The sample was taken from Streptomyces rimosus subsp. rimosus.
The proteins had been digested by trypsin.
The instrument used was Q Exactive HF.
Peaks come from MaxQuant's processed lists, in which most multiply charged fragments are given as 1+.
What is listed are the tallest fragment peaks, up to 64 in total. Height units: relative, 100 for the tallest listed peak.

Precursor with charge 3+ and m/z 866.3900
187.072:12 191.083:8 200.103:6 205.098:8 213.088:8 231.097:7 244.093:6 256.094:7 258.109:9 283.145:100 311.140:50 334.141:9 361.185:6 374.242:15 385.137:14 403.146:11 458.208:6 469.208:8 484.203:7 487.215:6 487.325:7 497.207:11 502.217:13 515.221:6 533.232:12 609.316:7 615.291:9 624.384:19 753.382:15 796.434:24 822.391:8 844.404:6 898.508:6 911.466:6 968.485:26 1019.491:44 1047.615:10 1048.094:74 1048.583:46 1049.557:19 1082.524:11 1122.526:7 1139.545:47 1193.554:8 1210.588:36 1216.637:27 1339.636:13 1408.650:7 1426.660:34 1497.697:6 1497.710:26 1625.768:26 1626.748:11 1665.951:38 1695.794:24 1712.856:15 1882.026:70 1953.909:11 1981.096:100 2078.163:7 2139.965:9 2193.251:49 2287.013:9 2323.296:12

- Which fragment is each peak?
  a2 = 283.145; b2 = 311.140; y12 = 1139.545; y13 = 1210.588; y15 = 1426.660; y18 = 1625.768; y10 = 968.485; y8 = 796.434; y6 = 624.384; y4 = 374.242; y14 = 1339.636; internal YFGE = 497.207; y11 = 1082.524; y22 = 1953.909; internal FGE = 334.141; y25 = 2287.013; y24 = 2139.965; internal GEA = 258.109; y13-NH3 = 1193.554; y15-H2O = 1408.650; y5 = 487.325; y12-NH3 = 1122.526; internal GEG = 244.093; internal AAG = 200.103; b3 = 458.208; y16 = 1497.697; y9 = 911.466

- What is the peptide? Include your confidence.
  FYFGEGEAAGAASEAGNGDGDHLGGLK, probability 99%

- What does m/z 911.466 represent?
  The peak at m/z 911.466 is assigned to y9, which represents the last 9 residues (DGDHLGGLK), charge 1+.

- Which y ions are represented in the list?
  y4, y5, y6, y8, y9, y10, y11, y12, y13, y14, y15, y16, y18, y22, y24 and y25.

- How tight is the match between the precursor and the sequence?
  The calculated m/z is 866.3895, so the error is +0.6 ppm.

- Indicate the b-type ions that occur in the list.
  b2 and b3.